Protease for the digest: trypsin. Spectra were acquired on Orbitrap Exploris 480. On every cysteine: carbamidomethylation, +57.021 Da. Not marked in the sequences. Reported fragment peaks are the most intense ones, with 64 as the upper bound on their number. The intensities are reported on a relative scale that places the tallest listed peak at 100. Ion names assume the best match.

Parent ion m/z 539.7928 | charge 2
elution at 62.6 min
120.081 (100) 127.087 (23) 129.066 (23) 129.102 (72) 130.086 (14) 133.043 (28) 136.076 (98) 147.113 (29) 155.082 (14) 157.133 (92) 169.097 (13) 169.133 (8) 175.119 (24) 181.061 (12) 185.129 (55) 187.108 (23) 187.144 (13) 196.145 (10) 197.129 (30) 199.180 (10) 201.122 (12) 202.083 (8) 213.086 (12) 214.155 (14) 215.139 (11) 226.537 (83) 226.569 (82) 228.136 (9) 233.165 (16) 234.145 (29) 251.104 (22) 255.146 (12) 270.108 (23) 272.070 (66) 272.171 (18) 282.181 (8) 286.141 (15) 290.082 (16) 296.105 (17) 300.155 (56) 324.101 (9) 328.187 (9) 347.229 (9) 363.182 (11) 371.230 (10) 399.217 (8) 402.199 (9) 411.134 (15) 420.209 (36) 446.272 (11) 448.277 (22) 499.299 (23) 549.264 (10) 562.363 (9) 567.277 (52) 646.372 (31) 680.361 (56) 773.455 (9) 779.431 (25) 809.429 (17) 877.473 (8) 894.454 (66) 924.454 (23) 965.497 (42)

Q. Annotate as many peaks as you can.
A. 147.113 -> y1 +K | 363.182 -> y3 +SE | 420.209 -> y4 +G | 567.277 -> y5 +F | 680.361 -> y6 +L | 779.431 -> y7 +V | 894.454 -> y8 +D | 965.497 -> y9 +A | 185.129 -> b2 +LA | 300.155 -> b3 +D | 399.217 -> b4 +V | 129.102 -> y1-H2O | 130.086 -> y1-NH3 | 402.199 -> y4-H2O | 549.264 -> y5-H2O | 157.133 -> a2 | 371.230 -> a4 | 286.141 -> int(ADV) | 328.187 -> int(DVL) | 120.081 -> imm(F)

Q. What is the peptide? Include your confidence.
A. LADVLFGSEK
Match probability: 0.99
Other possibilities: -

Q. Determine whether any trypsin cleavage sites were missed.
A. None were missed.

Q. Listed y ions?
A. y1, y3, y4, y5, y6, y7, y8 and y9.

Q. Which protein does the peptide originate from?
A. ATPase with chaperone activity, ATP-binding subunit (Ferpe_0227, H9UA35), residues 498 to 507.